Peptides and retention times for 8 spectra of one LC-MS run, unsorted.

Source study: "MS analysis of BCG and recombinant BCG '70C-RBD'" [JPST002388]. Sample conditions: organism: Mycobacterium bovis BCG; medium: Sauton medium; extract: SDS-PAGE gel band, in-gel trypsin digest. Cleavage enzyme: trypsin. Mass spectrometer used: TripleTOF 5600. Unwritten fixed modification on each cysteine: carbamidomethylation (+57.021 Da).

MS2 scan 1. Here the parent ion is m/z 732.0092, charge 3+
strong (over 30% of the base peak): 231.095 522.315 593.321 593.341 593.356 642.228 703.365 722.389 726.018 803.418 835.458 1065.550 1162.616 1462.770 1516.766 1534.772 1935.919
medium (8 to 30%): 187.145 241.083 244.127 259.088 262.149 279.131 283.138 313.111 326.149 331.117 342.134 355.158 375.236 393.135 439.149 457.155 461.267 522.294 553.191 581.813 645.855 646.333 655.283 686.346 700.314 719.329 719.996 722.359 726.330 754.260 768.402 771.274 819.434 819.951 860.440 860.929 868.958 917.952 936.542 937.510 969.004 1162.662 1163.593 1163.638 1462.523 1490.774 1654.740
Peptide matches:
1. EETDNAEDKPETLEAFLSR (confidence 0.99)
Identified fragments: 231.10 = a2, 241.08 = b2-H2O, 244.13 = DK internal, 259.09 = b2, 262.15 = y2, 342.13 = b3-H2O, 375.24 = y3, 457.16 = b4-H2O, 522.29 = y4, 581.81 = y10(2+), 593.34 = y5, 642.23 = b6-H2O, 645.86 = y11(2+), 703.37 = y12(2+), 722.39 = y6, 726.02 = prec-H2O(3+), 726.33 = prec-NH3(3+), 771.27 = b7-H2O, 803.42 = y14(2+), 835.46 = y7, 860.44 = y15(2+), 860.93 = y15(2+)+i, 917.95 = y16(2+), 936.54 = y8, 1065.55 = y9, 1162.62 = y10, 1163.64 = y10+i, 1516.77 = y13-H2O, 1534.77 = y13, 1654.74 = b15-H2O, 1935.92 = y17
Recorded at 22.3 min

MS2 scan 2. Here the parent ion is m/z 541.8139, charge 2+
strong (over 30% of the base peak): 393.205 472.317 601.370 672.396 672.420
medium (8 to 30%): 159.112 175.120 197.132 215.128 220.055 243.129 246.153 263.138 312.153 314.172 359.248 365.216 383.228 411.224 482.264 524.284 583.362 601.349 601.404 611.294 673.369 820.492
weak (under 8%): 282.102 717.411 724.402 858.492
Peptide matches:
1. [Gln->pyro-Glu]-QISVAELLAR (confidence 0.99)
Identified fragments: 175.12 = y1, 197.13 = a2, 243.13 = EL internal, 246.15 = y2, 312.15 = b3, 314.17 = AEL internal, 359.25 = y3, 383.23 = a4, 393.21 = b4-H2O, 411.22 = b4, 472.32 = y4, 482.26 = b5, 583.36 = y5-H2O, 601.37 = y5, 611.29 = b6, 672.40 = y6, 724.40 = b7, 858.49 = y8
Recorded at 26.2 min

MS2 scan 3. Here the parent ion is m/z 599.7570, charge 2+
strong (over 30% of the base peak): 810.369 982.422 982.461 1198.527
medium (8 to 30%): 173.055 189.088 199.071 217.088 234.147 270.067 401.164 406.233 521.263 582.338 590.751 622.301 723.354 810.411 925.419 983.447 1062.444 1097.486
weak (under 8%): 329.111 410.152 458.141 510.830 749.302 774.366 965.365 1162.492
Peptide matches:
1. TDGDSTTDTASK (confidence 0.99)
Identified fragments: 173.06 = DG internal, 189.09 = a2, 199.07 = b2-H2O, 217.09 = b2, 234.15 = y2, 406.23 = y4, 458.14 = b5-H2O, 521.26 = y5, 590.75 = prec-H2O(2+), 622.30 = y6, 723.35 = y7, 810.37 = y8, 925.42 = y9, 965.37 = b10, 982.42 = y10, 1097.49 = y11, 1198.53 = prec
Recorded at 8.4 min

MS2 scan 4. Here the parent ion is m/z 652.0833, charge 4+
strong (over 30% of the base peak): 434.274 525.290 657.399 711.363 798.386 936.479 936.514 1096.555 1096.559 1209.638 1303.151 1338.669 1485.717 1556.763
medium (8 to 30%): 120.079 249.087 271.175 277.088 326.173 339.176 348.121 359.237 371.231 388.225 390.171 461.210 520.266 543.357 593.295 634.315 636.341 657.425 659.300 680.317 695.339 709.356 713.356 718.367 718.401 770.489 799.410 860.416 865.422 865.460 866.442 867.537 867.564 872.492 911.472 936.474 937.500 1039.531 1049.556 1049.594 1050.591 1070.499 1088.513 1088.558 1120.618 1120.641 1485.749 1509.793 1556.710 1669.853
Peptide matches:
1. KLM[Oxidation]TDIFALAM[Oxidation]ELGGAISGEHGVGR (confidence 0.99)
Identified fragments: 120.08 = Imm-F, 249.09 = M[Oxidation]T internal, 277.09 = M[Oxidation]E internal, 348.12 = AM[Oxidation]E internal, 388.23 = y4, 390.17 = M[Oxidation]EL internal, 461.21 = LAM[Oxidation]E internal, 520.27 = y11(2+), 525.29 = y5, 634.32 = b11(2+), 636.34 = y6-H2O, 711.36 = y7, 718.37 = b6, 798.39 = y8, 865.46 = b7, 872.49 = b8-CH4SO, 911.47 = y9, 936.48 = b8, 1039.53 = y11, 1049.56 = b9, 1096.56 = y12, 1120.62 = b10, 1209.64 = y13, 1303.15 = prec(2+), 1338.67 = y14, 1485.72 = y15, 1509.79 = b13, 1556.76 = y16, 1669.85 = y17
Recorded at 26.4 min

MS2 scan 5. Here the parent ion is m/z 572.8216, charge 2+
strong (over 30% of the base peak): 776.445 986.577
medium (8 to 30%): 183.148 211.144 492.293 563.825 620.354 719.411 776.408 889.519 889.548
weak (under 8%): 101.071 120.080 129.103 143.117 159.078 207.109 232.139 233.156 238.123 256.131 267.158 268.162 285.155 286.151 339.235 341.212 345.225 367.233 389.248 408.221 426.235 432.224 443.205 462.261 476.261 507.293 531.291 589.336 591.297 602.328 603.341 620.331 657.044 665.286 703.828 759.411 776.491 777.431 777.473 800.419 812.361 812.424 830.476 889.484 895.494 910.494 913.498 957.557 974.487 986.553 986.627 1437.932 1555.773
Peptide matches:
1. GTPLGVQFIGR (confidence 0.90)
Identified fragments: 101.07 = Imm-Q, 120.08 = Imm-F, 159.08 = b2, 183.15 = PL-CO internal, 211.14 = PL internal, 232.14 = y2, 238.12 = b3-H2O, 256.13 = b3, 268.16 = PLG internal, 285.16 = GVQ internal, 345.23 = y3, 367.23 = PLGV internal, 408.22 = b5-H2O, 426.24 = b5, 432.22 = GVQF internal, 492.29 = y4, 507.29 = b6-H2O, 563.83 = prec-H2O(2+), 603.34 = y5-NH3, 620.35 = y5, 719.41 = y6, 759.41 = y7-NH3, 776.45 = y7, 800.42 = b8, 889.52 = y8, 895.49 = b9-H2O, 913.50 = b9, 986.58 = y9
Recorded at 20.4 min

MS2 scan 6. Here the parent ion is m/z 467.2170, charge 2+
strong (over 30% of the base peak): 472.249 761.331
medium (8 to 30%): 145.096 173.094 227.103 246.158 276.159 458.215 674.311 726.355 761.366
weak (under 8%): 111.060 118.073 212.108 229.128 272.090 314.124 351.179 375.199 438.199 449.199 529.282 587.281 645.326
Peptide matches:
1. TASSDPEAR (confidence 0.99)
Identified fragments: 145.10 = a2, 173.09 = b2, 227.10 = PE internal, 229.13 = y2-NH3, 246.16 = y2, 375.20 = y3, 458.22 = prec-H2O(2+), 472.25 = y4, 587.28 = y5, 674.31 = y6, 761.33 = y7
Recorded at 8.8 min

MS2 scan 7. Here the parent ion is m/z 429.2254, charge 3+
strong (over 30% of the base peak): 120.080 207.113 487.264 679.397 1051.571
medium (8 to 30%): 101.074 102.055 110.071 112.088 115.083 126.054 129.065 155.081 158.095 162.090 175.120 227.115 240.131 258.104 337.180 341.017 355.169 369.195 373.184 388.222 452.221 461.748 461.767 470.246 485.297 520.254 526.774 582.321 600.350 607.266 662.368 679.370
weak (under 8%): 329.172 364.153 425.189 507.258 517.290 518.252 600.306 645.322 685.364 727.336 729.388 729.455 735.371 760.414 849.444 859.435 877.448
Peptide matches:
1. SFESRPPPAAAR (confidence 0.99)
Identified fragments: 102.06 = Imm-E, 112.09 = Imm-R-NH3, 120.08 = Imm-F, 158.10 = y1-NH3, 175.12 = y1, 207.11 = a2, 355.17 = ESR-H2O internal, 364.15 = b3, 373.18 = ESR internal, 388.22 = y4, 461.77 = y9(2+), 485.30 = y5, 517.29 = y10-H2O(2+), 520.25 = FESR internal, 582.32 = y6, 607.27 = b5, 662.37 = y7-NH3, 679.40 = y7, 1051.57 = y10
Recorded at 12.3 min

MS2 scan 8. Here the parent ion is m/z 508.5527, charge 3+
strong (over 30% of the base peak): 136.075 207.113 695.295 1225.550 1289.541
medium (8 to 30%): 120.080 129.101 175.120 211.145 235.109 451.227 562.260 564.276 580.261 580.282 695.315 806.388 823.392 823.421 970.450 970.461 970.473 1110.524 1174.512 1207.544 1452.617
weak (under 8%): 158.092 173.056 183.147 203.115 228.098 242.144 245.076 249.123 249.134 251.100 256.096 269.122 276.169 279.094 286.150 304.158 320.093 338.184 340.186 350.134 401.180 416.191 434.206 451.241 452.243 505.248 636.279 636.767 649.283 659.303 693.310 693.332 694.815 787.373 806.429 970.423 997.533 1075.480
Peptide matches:
1. AYDGM[Oxidation]FKDEFER (confidence 0.99)
Identified fragments: 120.08 = Imm-F, 136.08 = Imm-Y, 158.09 = y1-NH3, 173.06 = DG internal, 175.12 = y1, 207.11 = a2, 235.11 = b2, 245.08 = DE internal, 251.10 = YD-CO internal, 276.17 = FK internal, 279.09 = YD internal, 286.15 = y2-H2O, 304.16 = y2, 320.09 = DGM[Oxidation] internal, 350.13 = b3, 434.21 = y3-NH3, 451.23 = y3, 562.26 = y4-H2O, 580.28 = y4, 636.28 = y10-H2O(2+), 636.77 = y10-NH3(2+), 695.30 = y5, 823.39 = y6, 970.46 = y7, 1110.52 = y9-CH4SO, 1174.51 = y9, 1225.55 = y10-CH4SO, 1289.54 = y10, 1452.62 = y11
Recorded at 17.3 min